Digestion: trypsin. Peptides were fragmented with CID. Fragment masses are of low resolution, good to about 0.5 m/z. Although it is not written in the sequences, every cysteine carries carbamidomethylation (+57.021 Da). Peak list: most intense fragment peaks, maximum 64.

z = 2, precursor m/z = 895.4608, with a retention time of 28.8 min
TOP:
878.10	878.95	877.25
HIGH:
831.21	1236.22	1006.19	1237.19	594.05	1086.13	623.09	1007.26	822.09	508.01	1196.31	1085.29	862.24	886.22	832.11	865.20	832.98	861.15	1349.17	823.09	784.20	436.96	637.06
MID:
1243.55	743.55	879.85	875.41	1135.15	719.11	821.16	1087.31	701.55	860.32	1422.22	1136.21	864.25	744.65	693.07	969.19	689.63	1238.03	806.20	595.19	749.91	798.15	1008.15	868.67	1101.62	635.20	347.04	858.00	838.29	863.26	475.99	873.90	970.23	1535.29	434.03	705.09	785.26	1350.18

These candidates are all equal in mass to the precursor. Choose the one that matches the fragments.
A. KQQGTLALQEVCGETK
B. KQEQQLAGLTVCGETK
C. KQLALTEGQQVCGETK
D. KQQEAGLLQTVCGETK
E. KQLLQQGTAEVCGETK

KQLALTEGQQVCGETK, listed as C. The b and y ion matches total 8 for A, 6 for B, 13 for C, 7 for D and 6 for E.

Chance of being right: 0.99
Matched peaks:
y4: 434.03
y5: 594.05
y5 isotope: 595.19
b6-H2O: 637.06
y6: 693.07
b7: 784.20
b7 isotope: 785.26
y7: 821.16
b15++ or y15-H2O++: 822.09
y15++: 831.21
precursor-H2O++: 886.22
b9: 969.19
y9: 1006.19
y9 isotope: 1007.26
y10: 1135.15
y10 isotope: 1136.21
b11: 1196.31
y11: 1236.22
y11 isotope: 1237.19
y12: 1349.17
y12 isotope: 1350.18